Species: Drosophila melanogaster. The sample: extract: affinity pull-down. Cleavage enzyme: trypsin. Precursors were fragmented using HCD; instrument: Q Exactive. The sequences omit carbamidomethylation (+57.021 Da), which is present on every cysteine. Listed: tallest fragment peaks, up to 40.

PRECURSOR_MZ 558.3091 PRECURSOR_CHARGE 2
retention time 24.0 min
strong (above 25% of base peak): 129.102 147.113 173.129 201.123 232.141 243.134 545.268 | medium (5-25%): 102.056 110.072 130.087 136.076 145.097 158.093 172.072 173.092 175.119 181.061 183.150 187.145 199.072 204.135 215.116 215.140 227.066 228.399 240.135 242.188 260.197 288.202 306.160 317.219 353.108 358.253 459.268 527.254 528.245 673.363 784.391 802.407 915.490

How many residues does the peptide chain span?
A total of 10 residues.

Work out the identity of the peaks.
y1 +R = 175.119; y2 +G = 232.141; y5 +PTD = 545.268; y6 +K = 673.363; y7 +E = 802.407; y8 +I = 915.490; b2 +SI = 201.123; y1-NH3 = 158.093; y2-NH3 = 215.116; y5-H2O = 527.254; y5-NH3 = 528.245; y7-H2O = 784.391; a2 = 173.129; IE-CO internal = 215.140; IE internal = 243.134; imm(E) = 102.056

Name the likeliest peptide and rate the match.
SIIEKPTDGR 0.99

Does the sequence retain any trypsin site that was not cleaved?
Zero.